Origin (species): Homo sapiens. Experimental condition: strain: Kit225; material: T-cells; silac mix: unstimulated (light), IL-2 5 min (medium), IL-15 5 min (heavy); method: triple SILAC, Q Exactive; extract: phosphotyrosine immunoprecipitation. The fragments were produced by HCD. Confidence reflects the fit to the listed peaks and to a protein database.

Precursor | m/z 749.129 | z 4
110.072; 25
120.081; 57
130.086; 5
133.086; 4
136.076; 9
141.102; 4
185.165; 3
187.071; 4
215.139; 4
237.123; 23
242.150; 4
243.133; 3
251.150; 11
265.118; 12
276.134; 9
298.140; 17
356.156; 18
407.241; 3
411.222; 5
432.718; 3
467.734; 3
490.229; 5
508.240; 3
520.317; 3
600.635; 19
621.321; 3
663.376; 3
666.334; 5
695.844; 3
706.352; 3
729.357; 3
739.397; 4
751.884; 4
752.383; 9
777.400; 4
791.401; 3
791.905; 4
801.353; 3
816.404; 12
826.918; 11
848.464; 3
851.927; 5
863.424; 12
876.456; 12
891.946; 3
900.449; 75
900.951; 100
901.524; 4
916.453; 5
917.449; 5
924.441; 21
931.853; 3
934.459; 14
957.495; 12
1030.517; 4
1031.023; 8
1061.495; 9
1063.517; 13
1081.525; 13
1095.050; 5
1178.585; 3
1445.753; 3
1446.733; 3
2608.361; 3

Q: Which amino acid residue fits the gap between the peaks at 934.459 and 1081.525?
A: With a residue mass of 147.068, phenylalanine (F) matches the gap of 147.066.

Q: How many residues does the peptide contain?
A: It has 28 residues.

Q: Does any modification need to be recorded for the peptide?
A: No, nothing to report.

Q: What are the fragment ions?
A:
m/z 356.156: y3 +HAE
m/z 924.441: y8
m/z 1061.495: y9 +H
m/z 751.884: y13++
m/z 816.404: y14++ +E
m/z 851.927: y15++ +A
m/z 900.449: y16++ +P
m/z 600.635: y16+++
m/z 1030.517: y18++ +FL
m/z 1446.733: y27++
m/z 265.118: b2 +TY
m/z 508.240: b5 +ATA
m/z 621.321: b6 +L
m/z 863.424: b9 +GQG
m/z 934.459: b10 +A
m/z 1081.525: b11 +F
m/z 1178.585: y22-NH3++
m/z 490.229: b5-H2O
m/z 916.453: b10-H2O
m/z 1063.517: b11-H2O
m/z 237.123: a2
m/z 215.139: int(EL-CO)
m/z 242.150: int(LQ)
m/z 243.133: int(EL)
m/z 251.150: int(IH)
m/z 276.134: int(GAF)
m/z 298.140: int(PAE)
m/z 411.222: int(LPAE)
m/z 706.352: int(PETQIH)
m/z 110.072: imm(H)
m/z 120.081: imm(F)
m/z 136.076: imm(Y)
m/z 900.951: y16++ M+1
m/z 917.449: b10-H2O M+1
m/z 1031.023: y18++ M+1

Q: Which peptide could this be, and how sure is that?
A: TYATALGQGAFLPAELSLQHPETQIHAE [0.99]

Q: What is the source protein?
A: Rho GTPase-activating protein 32 (ARHGAP32, A7KAX9), residues 2060 to 2087.